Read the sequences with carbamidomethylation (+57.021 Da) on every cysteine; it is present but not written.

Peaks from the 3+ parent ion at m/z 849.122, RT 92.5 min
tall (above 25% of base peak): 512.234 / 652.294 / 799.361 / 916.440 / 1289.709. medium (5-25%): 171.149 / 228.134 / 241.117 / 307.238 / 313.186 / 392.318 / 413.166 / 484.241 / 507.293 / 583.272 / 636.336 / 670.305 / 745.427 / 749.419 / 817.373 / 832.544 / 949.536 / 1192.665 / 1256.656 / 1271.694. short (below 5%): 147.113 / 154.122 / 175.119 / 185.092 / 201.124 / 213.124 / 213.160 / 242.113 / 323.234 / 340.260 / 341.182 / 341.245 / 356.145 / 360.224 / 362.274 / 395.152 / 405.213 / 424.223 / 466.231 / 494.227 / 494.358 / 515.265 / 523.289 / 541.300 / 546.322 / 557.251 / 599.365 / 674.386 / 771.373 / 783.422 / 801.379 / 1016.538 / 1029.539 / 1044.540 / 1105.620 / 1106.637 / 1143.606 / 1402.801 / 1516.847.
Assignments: 147.113 (y1) | 360.224 (y3) | 507.293 (y4) | 636.336 (y5) | 749.419 (y6) | 949.536 (y8) | 1105.620 (y10) | 1192.665 (y11) | 1289.709 (y12) | 1402.801 (y13) | 1516.847 (y14) | 241.117 (b2) | 356.145 (b3) | 413.166 (b4) | 512.234 (b5) | 583.272 (b6) | 670.305 (b7) | 817.373 (b8) | 916.440 (b9) | 1256.656 (b12) | 1271.694 (y12-H2O) | 395.152 (b4-H2O) | 494.227 (b5-H2O) | 652.294 (b7-H2O) | 799.361 (b8-H2O) | 213.124 (a2) | 484.241 (a5) | 185.092 (internal-PS) | 201.124 (internal-VT) | 213.160 (internal-VL) | 228.134 (internal-LN) | 242.113 (internal-PSG) | 341.182 (internal-PSGV) | 405.213 (internal-VASF) | 541.300 (internal-PSGVTV)
Suggested sequence: [+26.0157]-VDDGVASFVLNLPSGVTVLEFNVK
Chance of being right: 0.90
Other contenders: none in contention
Modifications: an acetaldehyde adduct on the N-terminus
Calculated mass: 2544.3476 Da
Explained intensity: 81%
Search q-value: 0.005

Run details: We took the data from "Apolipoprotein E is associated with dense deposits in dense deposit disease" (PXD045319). The sample is from Homo sapiens. Sample details: material: laser-microdissected glomeruli (FFPE kidney biopsy); clinical group: dense deposit disease. The peptides come from proteins digested with trypsin.